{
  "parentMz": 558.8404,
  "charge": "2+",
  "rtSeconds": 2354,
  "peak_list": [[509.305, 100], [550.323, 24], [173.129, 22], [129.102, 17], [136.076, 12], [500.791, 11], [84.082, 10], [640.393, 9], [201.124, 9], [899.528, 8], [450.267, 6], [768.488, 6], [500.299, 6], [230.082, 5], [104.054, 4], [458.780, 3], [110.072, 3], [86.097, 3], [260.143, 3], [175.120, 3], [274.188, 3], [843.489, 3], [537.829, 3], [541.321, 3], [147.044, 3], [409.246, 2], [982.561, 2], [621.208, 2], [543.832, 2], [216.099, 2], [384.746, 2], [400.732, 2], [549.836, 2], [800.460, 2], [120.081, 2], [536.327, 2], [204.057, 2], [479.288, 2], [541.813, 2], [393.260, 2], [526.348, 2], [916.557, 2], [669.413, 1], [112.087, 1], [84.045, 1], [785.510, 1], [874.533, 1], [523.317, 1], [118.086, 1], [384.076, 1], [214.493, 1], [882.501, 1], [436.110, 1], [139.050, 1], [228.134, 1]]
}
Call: SIMKNLRRV
Confidence: confident
Runners-up: none in contention
Formula: C47H89N17O12S; Theoretical neutral mass: 1115.6597 Da; Error: +5.8 ppm; Intensity explained: 40%; Bond coverage: 4 of 8; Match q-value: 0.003; From protein: L-lactate dehydrogenase A chain (LDHA, P00338); Location: 262-270; Taxon: Homo sapiens; Measured neutral mass: 1115.666 Da; Order taken from the database: S1-I2, K4-R7
What each peak is:
  550.323 precursor-NH3++
  173.129 a2
  84.082 imm K-NH3
  640.393 y5-NH3
  201.124 b2
  899.528 y7-NH3
  450.267 y7-NH3++
  768.488 y6-NH3
  500.299 b8++
  104.054 imm M
  458.780 y7++
  86.097 imm L/I
  274.188 y2
  843.489 b7
  982.561 b8-NH3
  384.746 y6-NH3++
  549.836 precursor-H2O++
  393.260 y6++
  526.348 y4-NH3
  916.557 y7
  112.087 imm R-NH3
  785.510 y6
  118.086 y1

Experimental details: organism=Homo sapiens. Sample details: extract: MHC class I immunoprecipitated peptides. No enzymatic digestion preceded the measurement of these peptides. Instrument | orbitrap.